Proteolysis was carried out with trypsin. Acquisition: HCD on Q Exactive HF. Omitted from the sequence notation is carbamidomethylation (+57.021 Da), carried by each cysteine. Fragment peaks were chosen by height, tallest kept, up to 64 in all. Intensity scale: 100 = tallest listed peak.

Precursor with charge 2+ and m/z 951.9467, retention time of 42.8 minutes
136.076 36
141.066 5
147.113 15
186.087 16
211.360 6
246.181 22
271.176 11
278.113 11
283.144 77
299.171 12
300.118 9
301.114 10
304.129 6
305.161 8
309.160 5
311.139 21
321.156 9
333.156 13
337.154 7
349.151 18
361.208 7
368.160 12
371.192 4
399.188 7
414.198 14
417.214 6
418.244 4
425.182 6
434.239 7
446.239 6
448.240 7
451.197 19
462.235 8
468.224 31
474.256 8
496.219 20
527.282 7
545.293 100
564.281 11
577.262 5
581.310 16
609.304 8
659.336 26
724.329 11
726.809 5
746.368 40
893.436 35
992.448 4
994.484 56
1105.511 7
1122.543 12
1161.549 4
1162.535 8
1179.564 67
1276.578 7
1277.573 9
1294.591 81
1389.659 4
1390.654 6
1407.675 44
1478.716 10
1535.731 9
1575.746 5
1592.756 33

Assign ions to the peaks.
147.113 = y1 +K, 246.181 = y2 +V, 361.208 = y3 +D, 448.240 = y4 +S, 545.293 = y5 +P, 659.336 = y6 +N, 746.368 = y7 +S, 893.436 = y8 +F, 994.484 = y9 +T, 1122.543 = y10 +Q, 1179.564 = y11 +G, 1294.591 = y12 +D, 1407.675 = y13 +L, 1478.716 = y14 +A, 1535.731 = y15 +G, 1592.756 = y16 +G, 311.139 = b2 +FY, 368.160 = b3 +G, 425.182 = b4 +G, 496.219 = b5 +A, 609.304 = b6 +L, 724.329 = b7 +D, 527.282 = y5-H2O, 1105.511 = y10-NH3, 1161.549 = y11-H2O, 1162.535 = y11-NH3, 1276.578 = y12-H2O, 1277.573 = y12-NH3, 1389.659 = y13-H2O, 1390.654 = y13-NH3, 992.448 = b10-H2O, 283.144 = a2, 468.224 = a5, 581.310 = a6, 186.087 = internal GQ, 278.113 = internal YGG, 299.171 = internal GGAL, 300.118 = internal PSD, 301.114 = internal DGQ, 349.151 = internal FSN, 399.188 = internal PSDV, 414.198 = internal LDGQ, 136.076 = immonium Y

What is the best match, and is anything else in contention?
FYGGALDGQTFSNPSDVK
Chance of being right: 99%

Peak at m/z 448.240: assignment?
At m/z 448.240: y4, corresponding to the last 4 residues (SDVK), charge 1+.

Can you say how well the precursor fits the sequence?
Compared with the calculated m/z (951.9471), the error amounts to -0.4 ppm.